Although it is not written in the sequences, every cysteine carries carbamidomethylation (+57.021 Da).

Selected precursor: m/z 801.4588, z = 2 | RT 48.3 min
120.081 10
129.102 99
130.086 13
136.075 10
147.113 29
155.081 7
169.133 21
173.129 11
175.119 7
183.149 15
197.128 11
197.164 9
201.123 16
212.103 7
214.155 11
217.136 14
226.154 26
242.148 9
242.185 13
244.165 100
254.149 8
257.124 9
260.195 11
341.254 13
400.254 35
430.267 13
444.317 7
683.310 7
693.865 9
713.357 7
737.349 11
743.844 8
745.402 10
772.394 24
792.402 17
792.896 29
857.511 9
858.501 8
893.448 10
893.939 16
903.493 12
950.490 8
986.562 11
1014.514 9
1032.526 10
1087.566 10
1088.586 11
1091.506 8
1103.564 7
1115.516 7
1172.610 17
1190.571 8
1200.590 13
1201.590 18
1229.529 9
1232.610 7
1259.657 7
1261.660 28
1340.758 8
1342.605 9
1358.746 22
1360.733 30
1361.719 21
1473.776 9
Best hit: KIVSSTGALSLDSVPK (prob. 99%)
PTMs: none
Formula: C70H124N18O24
Bond coverage: 8 of 15
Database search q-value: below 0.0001
Source protein: Dihydrolipoyl dehydrogenase (A0A7M7G3F1)
Position in protein: 198-213
Protein's organism: Nasonia vitripennis
Assigned peaks:
- 147.113: y1+ +K
- 244.165: y2+ +P
- 430.267: y4+ +SV
- 745.402: y7+ +SLD
- 858.501: y8+ +L
- 986.562: y10+ +GA
- 1261.660: y13+ +SST
- 1360.733: y14+ +V
- 242.185: b2+ +KI
- 341.254: b3+ +V
- 857.511: b9+
- 1358.746: b14+
- 129.102: y1-H2O+
- 130.086: y1-NH3+
- 1340.758: b14-H2O+
- 242.148: int. GAL
Likely interfering peptide: KPWVCEENDALLK (2+, m/z 801.40): b2+ 226.154, y2+ 260.195, y4+ 444.317, y9+ 1091.506, y10+ 1190.571, b10+ 1229.529, b11+ 1342.605

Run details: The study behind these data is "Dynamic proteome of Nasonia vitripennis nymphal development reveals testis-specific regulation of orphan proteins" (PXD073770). Organism of origin: Nasonia vitripennis. Digestion was done with trypsin. What were the spectra measured on? Q Exactive HF.